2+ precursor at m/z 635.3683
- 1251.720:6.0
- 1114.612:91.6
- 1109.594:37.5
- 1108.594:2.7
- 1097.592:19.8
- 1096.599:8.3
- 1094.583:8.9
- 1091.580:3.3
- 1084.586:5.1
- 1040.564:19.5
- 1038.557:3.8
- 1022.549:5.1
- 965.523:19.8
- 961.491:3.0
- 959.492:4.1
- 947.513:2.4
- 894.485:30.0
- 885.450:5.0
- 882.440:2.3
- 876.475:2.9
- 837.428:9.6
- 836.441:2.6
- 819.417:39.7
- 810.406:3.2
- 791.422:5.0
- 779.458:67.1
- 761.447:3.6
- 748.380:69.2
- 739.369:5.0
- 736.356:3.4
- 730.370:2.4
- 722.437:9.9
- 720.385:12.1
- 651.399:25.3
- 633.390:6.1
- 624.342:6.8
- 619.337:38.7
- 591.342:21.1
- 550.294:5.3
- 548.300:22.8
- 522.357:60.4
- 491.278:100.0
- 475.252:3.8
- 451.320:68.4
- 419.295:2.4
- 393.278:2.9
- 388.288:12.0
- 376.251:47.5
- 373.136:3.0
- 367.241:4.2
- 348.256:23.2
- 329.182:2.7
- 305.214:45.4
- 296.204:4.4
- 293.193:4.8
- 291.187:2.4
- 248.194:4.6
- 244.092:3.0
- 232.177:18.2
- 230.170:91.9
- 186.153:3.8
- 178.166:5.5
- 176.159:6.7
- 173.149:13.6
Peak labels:
244.092,int(DGA)
305.214,intact tag
348.256,a1
373.136,int(DGAE)
376.251,b1
451.320,y1
491.278,b2
522.357,y2
548.300,b3
591.342,a4
619.337,b4
633.390,y3-H2O
651.399,y3
720.385,a5
722.437,y4
730.370,b5-H2O
748.380,b5
761.447,y5-H2O
779.458,y5
791.422,a6
819.417,b6
876.475,y6-H2O
894.485,y6
Assignment: (tmtpro)-ADGAEAK(tmtpro)
Assignment confidence: secure
Not ruled out: none found
Chemical formula: C42[13C]14H94N10[15N]4O18
Theoretical neutral mass: 1268.7222 Da
Share of listed intensity explained: 60%
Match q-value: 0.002
Source protein: Myosin-9 (MYH9, P35579)
Species: Homo sapiens
Order not fixed by the main ion series: none

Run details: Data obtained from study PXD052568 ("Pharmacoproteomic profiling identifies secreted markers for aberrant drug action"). Sample from Homo sapiens. Enzyme: trypsin.